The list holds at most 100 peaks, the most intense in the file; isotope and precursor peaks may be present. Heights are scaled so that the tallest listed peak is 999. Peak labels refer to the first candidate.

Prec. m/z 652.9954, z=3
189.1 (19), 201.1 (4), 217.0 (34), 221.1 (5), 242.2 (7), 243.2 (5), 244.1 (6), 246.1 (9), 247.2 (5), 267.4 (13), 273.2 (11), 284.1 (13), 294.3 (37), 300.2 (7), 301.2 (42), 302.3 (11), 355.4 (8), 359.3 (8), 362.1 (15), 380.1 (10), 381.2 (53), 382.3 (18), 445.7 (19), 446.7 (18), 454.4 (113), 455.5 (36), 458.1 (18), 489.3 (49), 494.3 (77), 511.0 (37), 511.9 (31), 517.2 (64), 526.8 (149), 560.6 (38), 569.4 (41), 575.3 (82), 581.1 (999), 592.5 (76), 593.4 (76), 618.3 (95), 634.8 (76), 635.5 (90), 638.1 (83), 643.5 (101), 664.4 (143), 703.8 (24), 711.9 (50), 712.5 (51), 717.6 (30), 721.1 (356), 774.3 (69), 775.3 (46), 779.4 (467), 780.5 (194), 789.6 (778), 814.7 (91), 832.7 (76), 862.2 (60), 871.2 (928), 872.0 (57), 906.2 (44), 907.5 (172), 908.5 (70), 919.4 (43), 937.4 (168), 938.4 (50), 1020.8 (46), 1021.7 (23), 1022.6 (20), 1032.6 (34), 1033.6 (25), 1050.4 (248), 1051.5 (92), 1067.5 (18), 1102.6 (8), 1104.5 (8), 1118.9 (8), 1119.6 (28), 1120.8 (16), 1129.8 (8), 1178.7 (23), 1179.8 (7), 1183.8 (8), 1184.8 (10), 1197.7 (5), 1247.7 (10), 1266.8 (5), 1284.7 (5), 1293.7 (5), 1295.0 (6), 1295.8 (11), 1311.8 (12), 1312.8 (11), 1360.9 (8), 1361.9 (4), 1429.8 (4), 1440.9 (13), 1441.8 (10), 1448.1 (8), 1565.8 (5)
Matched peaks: 294.3 [y2 +FK], 381.2 [y3 +S], 494.3 [y4 +L], 664.4 [y6 +AV], 779.4 [y7 +D], 907.5 [y8 +K], 454.4 [y8^2+], 511.0 [y9^2+ +L], 592.5 [y10^2+ +Y], 721.1 [y12^2+ +EQ], 789.6 [y13^2+ +H], 526.8 [y13^3+], 871.2 [y14^2+ +Y], 217.0 [b2 +SE], 517.2 [b4 +YH], 774.3 [b6 +EQ], 937.4 [b7 +Y], 1050.4 [b8 +L], 1178.7 [b9 +K], 832.7 [b14^2+], 906.2 [b15^2+ +F], 575.3 [y5-H2O], 711.9 [y12-H2O^2+], 919.4 [b7-H2O], 581.1 [y14^3+ or b9-H2O^2+], 618.3 [a5 or y15-H2O^3+], 382.3 [y3 13C], 780.5 [y7 13C], 908.5 [y8 13C], 938.4 [b7 13C], 1051.5 [b8 13C], 1179.8 [b9 13C]
Hits: {"SEYHEQYLKDAVLSFK": "99%"}
Theoretical neutral mass: 1955.9629 Da | Precursor mass error: +0.8 ppm | Protein match: 5-methyltetrahydropteroyltriglutamate--homocysteine methyltransferase (metE, A6QE38) | Position in protein: 600-615

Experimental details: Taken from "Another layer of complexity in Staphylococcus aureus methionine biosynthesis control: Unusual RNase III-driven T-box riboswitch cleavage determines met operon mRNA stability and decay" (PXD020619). The specimen is from Staphylococcus aureus subsp. aureus str. Newman. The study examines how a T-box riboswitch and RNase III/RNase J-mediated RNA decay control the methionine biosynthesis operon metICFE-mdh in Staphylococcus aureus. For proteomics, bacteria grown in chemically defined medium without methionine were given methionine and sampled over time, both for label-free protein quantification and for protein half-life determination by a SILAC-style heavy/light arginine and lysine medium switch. The sample: strain: Newman; material: cells; medium: chemically defined medium without methionine; treatment: methionine addition after methionine deprivation; dose: 10 mM methionine. enzyme=trypsin. Fragments were measured at unit resolution, so match them within 0.5 m/z.